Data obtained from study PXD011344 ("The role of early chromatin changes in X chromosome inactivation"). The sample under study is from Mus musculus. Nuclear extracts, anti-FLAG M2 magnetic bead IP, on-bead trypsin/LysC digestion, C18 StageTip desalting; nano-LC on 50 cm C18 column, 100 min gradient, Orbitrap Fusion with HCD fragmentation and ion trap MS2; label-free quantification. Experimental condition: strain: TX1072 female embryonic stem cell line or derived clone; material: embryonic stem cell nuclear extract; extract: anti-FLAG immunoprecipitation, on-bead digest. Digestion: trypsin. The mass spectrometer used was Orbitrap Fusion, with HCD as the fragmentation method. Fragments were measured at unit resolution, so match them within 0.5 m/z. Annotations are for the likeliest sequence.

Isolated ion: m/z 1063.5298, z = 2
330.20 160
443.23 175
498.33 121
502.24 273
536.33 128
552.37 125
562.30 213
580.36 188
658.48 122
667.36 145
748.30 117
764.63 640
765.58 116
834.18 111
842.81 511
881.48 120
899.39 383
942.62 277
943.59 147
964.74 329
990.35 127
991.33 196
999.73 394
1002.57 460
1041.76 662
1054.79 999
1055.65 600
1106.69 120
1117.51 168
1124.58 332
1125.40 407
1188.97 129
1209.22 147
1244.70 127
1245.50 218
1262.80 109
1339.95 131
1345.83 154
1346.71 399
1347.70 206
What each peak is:
502.24: y5
658.48: y6 +R
1002.57: y9 +GTW
1117.51: y10 +D
1245.50: y11 +Q
1346.71: y12 +T
842.81: y15^2+ +HSL
899.39: y16^2+ +L
964.74: y17^2+ +M
330.20: b3 +TPM
443.23: b4 +L
580.36: b5 +H
667.36: b6 +S
881.48: b8 +LT
1124.58: b10 +QD
562.30: b5-18
552.37: a5
1054.79: precursor-18^2+
1347.70: y12 M+1
Proposed peptide: TPMLHSLTQDGTWRPGNSK (confidence 99%)
Mods: none
Formula: C91H144N28O29S
Theoretical neutral mass: 2125.0375 Da
Precursor error: +3.6 ppm
Explained intensity: 53%
Bonds covered: 11 of 18
Source protein: Protein Shroom2 (Shroom2, A2ALU4)
Neutral mass: 2125.045 Da
Order not fixed by the main ion series: T1-P2, G11-W13, P15-K19